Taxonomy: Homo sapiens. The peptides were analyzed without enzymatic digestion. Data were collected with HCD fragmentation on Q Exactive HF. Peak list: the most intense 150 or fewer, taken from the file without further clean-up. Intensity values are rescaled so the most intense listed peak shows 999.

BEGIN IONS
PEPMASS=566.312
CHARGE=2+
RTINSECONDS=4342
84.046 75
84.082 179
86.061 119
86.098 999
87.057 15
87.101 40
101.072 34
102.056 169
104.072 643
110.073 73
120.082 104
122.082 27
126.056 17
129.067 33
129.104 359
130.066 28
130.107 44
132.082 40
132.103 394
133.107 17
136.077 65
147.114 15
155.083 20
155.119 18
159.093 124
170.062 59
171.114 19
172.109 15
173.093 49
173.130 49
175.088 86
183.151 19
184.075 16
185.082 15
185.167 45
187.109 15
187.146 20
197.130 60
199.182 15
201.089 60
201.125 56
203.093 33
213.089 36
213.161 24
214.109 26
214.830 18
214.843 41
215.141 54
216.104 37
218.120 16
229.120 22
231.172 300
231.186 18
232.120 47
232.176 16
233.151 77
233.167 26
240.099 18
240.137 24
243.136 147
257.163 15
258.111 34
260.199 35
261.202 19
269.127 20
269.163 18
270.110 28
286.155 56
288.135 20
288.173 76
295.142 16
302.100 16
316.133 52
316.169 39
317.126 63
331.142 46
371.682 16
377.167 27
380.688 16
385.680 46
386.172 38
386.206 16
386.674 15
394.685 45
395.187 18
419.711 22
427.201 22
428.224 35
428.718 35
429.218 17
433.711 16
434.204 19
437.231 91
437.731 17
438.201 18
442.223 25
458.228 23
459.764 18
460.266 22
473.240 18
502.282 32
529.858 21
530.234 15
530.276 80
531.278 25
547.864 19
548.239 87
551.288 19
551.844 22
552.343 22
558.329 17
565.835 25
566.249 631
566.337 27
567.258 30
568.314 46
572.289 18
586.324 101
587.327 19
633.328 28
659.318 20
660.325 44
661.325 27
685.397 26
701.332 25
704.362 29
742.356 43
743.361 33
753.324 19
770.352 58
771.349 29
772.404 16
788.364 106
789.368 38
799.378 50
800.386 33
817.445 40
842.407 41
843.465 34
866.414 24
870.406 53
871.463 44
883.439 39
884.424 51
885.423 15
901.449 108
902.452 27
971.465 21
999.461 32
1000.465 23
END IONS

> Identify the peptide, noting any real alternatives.
1. WEKQESIVL (confidence 0.99)

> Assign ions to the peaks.
132.10 y_1, 231.17 y_2, 316.13 b_2, 572.29 b_4, 701.33 b_5, 788.36 b_6, 394.69 b_6²⁺, 901.45 b_7, 213.16 y_2-H2O, 427.20 b_3-NH3, 770.35 b_6-H2O, 385.68 b_6-H2O²⁺, 386.17 b_6-NH3²⁺, 883.44 b_7-H2O, 884.42 b_7-NH3, 442.22 b_7-H2O²⁺, 288.14 a_2, 386.21 int. EKQ, 458.23 int. QESI, 473.24 int. KQES, 84.05 imm E-H2O, 84.08 imm K-NH3, 86.10 imm L/I, 101.07 imm Q, 102.06 imm E, 159.09 imm W, 87.10 imm L/I M+1, 133.11 y_1 M+1, 232.18 y_2 M+1, 386.67 b_6-NH3²⁺ M+1, 395.19 b_6²⁺ M+1, 771.35 b_6-H2O M+1, 789.37 b_6 M+1, 885.42 b_7-NH3 M+1, 902.45 b_7 M+1

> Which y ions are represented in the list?
y1 and y2.

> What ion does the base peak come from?
The ion imm L/I gives the peak at m/z 86.098; it corresponds to the immonium ion of leucine or isoleucine.

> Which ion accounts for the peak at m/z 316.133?
m/z 316.133 is assigned as b_2, that is, the first 2 residues (WE), charge 1+.

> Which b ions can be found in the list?
b2, b4, b5, b6 and b7.